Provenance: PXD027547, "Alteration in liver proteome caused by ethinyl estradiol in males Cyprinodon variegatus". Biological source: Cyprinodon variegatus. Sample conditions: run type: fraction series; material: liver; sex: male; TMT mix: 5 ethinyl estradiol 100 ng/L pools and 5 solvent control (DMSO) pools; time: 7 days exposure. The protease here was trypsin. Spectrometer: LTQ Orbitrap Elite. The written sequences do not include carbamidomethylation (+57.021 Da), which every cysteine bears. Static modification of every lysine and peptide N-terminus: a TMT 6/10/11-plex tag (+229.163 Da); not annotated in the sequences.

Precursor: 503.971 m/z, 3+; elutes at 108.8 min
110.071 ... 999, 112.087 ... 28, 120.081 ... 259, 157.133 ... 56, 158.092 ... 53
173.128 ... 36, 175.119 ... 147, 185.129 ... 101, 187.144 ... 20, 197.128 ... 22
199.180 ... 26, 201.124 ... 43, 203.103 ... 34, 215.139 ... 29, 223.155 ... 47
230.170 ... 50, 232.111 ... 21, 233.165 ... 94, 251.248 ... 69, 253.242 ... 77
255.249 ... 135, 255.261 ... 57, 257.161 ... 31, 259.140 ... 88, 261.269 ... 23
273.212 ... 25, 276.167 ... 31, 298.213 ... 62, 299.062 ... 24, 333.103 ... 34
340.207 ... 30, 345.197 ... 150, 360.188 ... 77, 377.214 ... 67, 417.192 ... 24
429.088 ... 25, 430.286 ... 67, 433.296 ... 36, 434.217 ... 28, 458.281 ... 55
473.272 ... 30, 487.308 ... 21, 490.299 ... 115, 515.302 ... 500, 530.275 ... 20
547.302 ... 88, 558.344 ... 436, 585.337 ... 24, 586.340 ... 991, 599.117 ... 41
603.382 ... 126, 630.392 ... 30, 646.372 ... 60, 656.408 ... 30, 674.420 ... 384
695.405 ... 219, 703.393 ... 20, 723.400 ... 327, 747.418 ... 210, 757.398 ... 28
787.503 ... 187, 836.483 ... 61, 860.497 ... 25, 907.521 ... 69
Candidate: DIGAHLAILTTR
Match probability: 99%
Other possibilities: none found
Modifications: only the fixed ones | Theoretical neutral mass: 1508.8878 Da | Explained intensity: 77% | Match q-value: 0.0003
Identified fragments: 110.071: H immonium, 112.087: R-NH3 immonium, 157.133: int(LA-CO), 158.092: y1-NH3, 175.119: y1, 185.129: int(LA), 187.144: int(LT-CO), 197.128: int(LT-H2O), 203.103: int(TT), 215.139: int(LT), 230.170: cleaved tag, 259.140: y2-NH3, 276.167: y2, 298.213: int(LAI), 345.197: b1, 360.188: y3-NH3, 377.214: y3, 430.286: a2, 458.281: b2, 473.272: y4-NH3, 487.308: a3, 490.299: y4, 515.302: b3, 558.344: b9-H2O++, 586.340: b4, 603.382: y5, 656.408: y6-H2O, 674.420: y6, 695.405: a5, 723.400: b5, 787.503: y7, 836.483: b6, 907.521: b7